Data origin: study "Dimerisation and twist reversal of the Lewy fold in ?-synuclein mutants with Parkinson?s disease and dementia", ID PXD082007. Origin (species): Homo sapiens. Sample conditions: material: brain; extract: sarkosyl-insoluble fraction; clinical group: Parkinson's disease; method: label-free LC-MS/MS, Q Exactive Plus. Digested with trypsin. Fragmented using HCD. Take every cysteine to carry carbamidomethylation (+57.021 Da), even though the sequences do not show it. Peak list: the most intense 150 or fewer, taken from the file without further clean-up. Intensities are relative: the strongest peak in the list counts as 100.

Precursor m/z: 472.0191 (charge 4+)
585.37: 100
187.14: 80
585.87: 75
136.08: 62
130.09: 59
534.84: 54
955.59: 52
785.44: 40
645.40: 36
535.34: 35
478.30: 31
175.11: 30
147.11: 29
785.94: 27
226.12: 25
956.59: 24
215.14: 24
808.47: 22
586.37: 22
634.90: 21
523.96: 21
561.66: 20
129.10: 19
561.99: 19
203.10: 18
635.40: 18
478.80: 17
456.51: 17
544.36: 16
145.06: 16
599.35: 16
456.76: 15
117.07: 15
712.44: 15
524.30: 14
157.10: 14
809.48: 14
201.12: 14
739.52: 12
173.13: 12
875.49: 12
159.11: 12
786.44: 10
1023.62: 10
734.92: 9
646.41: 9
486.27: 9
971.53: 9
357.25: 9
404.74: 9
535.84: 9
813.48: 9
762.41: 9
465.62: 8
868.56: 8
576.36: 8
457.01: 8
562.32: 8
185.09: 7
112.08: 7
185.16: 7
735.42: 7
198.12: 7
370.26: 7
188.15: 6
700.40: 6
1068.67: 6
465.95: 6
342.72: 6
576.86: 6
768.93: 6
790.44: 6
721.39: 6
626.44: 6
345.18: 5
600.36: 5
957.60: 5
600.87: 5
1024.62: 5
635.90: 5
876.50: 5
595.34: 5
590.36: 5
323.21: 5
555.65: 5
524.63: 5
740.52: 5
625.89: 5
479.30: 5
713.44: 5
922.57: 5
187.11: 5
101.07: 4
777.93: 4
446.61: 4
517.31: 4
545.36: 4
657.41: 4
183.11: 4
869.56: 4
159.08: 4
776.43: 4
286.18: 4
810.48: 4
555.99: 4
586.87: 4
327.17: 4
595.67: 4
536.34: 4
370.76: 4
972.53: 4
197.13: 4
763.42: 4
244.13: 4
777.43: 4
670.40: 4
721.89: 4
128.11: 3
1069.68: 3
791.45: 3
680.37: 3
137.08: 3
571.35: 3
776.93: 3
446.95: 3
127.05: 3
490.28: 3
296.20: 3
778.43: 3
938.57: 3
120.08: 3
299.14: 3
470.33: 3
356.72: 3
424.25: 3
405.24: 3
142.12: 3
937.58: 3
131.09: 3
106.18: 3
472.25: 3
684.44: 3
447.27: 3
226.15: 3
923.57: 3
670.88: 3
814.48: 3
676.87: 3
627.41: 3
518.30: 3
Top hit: TTLTERVLYYTGRIAK
Probability correct: 0.99
Modified residues: none; Calculated monoisotopic mass: 1884.0469 Da; Mass error: +0.2 ppm; Intensity explained: 34%; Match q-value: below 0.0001; Organism: Homo sapiens; Observed mass: 1884.047 Da; Stretches of unproven order: R6-L8, G12-A15
Interpreted peaks:
  147.11 y(1)
  544.36 y(5)
  645.40 y(6)
  323.21 y(6)(2+)
  808.47 y(7)
  404.74 y(7)(2+)
  971.53 y(8)
  486.27 y(8)(2+)
  670.40 y(11)(2+)
  734.92 y(12)(2+)
  490.28 y(12)(3+)
  785.44 y(13)(2+)
  523.96 y(13)(3+)
  561.66 y(14)(3+)
  595.34 y(15)(3+)
  203.10 b(2)
  129.10 y(1)-H2O
  130.09 y(1)-NH3
  201.12 y(2)-NH3
  776.43 y(13)-H2O(2+)
  185.09 b(2)-H2O
  175.11 a(2)
  136.08 immonium Y
  131.09 y(1)-NH3 isotope
  137.08 immonium Y isotope
  405.24 y(7)(2+) isotope
  524.30 y(13)(3+) isotope
  524.63 y(13)(3+) 2nd isotope
  545.36 y(5) isotope
  561.99 y(14)(3+) isotope
  562.32 y(14)(3+) 2nd isotope
  595.67 y(15)(3+) isotope
  646.41 y(6) isotope
  735.42 y(12)(2+) isotope
  776.93 y(13)-H2O(2+) isotope
  777.43 y(13)-H2O(2+) 2nd isotope
  777.93 y(13)-H2O(2+) 3rd isotope
  785.94 y(13)(2+) isotope
  786.44 y(13)(2+) 2nd isotope
  972.53 y(8) isotope
Likely interfering peptide: GSVTLSEIRLPLK, charge 3, m/z 471.62; its peaks: b(2) 145.06, b(3) 244.13, b(4) 345.18, y(3) 357.25, y(4) 470.33, y(5) 626.44, y(6) 739.52, y(7) 868.56, y(8) 955.59, y(9) 1068.67